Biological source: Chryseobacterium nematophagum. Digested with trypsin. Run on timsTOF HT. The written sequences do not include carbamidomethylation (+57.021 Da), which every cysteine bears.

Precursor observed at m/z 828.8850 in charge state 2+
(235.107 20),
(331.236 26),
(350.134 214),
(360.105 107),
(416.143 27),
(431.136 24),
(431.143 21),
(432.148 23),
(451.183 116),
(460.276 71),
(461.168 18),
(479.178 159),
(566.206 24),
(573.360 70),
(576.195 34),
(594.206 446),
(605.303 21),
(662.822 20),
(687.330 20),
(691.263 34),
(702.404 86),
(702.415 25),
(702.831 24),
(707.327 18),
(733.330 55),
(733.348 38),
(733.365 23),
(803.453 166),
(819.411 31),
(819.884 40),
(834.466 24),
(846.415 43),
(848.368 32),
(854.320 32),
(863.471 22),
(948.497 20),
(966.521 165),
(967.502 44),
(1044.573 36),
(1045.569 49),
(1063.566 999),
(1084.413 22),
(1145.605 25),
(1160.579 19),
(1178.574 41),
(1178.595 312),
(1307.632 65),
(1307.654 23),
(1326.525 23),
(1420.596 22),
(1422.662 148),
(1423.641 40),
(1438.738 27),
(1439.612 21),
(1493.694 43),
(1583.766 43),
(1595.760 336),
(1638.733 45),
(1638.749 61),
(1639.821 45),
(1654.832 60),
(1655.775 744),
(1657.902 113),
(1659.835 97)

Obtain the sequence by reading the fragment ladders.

Charge 2+ and m/z 828.8850 put the neutral mass of the precursor at 1655.755 Da.

Series: y; read from: C-terminus; start: water plus a proton (19.018):
y ion 331.236: +312.218 = a mass that would fit R + R
y ion 460.276: +129.040 = E
y ion 573.360: +113.084 = L/I
y ion 702.404: +129.044 = a mass that would fit E
y ion 803.453: +101.049 = T
y ion 966.521: +163.068 = Y
y ion 1063.566: +97.045 = P
y ion 1178.595: +115.029 = D
y ion 1307.632: +129.037 = E
y ion 1422.662: +115.030 = D
y ion 1493.694: +71.032 = A
Step from the last y ion to MH+: 163.07 = Y

b series read N-terminus first; origin at a proton (1.007):
b2 235.107: +234.100 = a gap, perhaps A + Y, or F + S, or H + P
b3 350.134: +115.027 = D
b4 479.178: +129.044 = E
b5 594.206: +115.028 = D
b6 691.263: +97.057 = P
b7 854.320: +163.057 = Y
b9 1084.413: +230.093 = a gap, perhaps E + T, or M + V
b11 1326.525: +242.112 = a gap, perhaps E + L/I, or N + Q
b12 1439.612: +113.087 = L/I
Delta mass, final b ion to full peptide (MH+ minus water): 199.14 = a gap, perhaps A + K

Sequence with mass gaps: YADEDPYT[129.044 Da]LEL[199.14 Da]. L stands for leucine or isoleucine, which have the same mass.

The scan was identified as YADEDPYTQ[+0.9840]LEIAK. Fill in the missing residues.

Q[+0.9840] weighs 129.043, for the gap of 129.044.
AK weighs 199.132, for the gap of 199.14.
Whole peptide: calculated 1655.757 Da, measured 1655.755.

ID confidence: firm, 99%
Annotated peaks: b2 = 235.107, y3 = 331.236, b3 = 350.134, internal-DED = 360.105, internal-ADED = 431.143, a4 = 451.183, y4 = 460.276, b4-H2O = 461.168, b4 = 479.178, a5 = 566.206, y5 = 573.360, b5-H2O = 576.195, b5 = 594.206, b6 = 691.263, y6 = 702.404, y12-H2O^2 = 702.831, y7 = 803.453, p-H2O^2 = 819.884, b7 = 854.320, y8-H2O = 948.497, y8 = 966.521, y9-H2O = 1045.569, y9 = 1063.566, b9 = 1084.413, y10-H2O = 1160.579, y10 = 1178.595, y11 = 1307.632, b11 = 1326.525, y12 = 1422.662, b12 = 1439.612, y13 = 1493.694